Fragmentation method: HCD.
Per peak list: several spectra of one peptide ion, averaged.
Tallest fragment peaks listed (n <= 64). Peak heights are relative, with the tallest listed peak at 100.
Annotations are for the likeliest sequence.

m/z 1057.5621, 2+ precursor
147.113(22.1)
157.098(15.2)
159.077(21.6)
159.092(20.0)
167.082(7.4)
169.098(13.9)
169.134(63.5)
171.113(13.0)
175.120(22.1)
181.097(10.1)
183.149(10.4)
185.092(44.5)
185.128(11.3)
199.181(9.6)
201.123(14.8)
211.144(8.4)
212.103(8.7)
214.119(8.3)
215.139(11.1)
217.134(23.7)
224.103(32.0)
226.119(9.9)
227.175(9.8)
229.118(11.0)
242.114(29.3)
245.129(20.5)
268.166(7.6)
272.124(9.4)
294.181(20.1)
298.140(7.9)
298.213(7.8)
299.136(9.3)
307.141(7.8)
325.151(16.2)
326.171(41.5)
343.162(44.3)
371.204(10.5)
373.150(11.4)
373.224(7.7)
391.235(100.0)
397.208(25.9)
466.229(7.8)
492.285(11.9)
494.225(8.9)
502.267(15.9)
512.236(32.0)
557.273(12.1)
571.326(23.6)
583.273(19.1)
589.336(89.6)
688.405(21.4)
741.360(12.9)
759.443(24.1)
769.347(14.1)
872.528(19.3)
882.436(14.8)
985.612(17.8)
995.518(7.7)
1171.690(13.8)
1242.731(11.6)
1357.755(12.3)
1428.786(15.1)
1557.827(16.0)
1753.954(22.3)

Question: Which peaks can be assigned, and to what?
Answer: 147.113 y1; 159.077 b2; 159.092 imm(W); 171.113 internal-AV; 185.128 internal-IA; 199.181 internal-LI-CO; 201.123 internal-VE-CO; 217.134 internal-PF-CO; 227.175 internal-LI; 229.118 internal-VE; 242.114 b3-H2O; 245.129 internal-PF; 268.166 internal-AVP; 294.181 y2; 298.213 internal-LIA; 326.171 internal-PVE; 343.162 b4-H2O; 371.204 internal-AWL; 373.150 internal-DAW; 373.224 y3-H2O; 391.235 y3; 397.208 internal-PVEA; 492.285 y4; 512.236 internal-PVEAD; 571.326 y5-H2O; 583.273 internal-PVEADA; 589.336 y5; 688.405 y6; 759.443 y7; 872.528 y8; 985.612 y9; 1171.690 y10; 1242.731 y11; 1357.755 y12; 1428.786 y13; 1557.827 y14; 1753.954 y16

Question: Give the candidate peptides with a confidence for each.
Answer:
* ASTTPVEADAWLIAVPTPFK [0.99]

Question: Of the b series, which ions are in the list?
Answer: b2.

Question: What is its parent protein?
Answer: UDP-N-acetyl-D-mannosamine dehydrogenase (wecC, P27829), residues 69 to 88.

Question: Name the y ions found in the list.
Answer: y1, y2, y3, y4, y5, y6, y7, y8, y9, y10, y11, y12, y13, y14 and y16.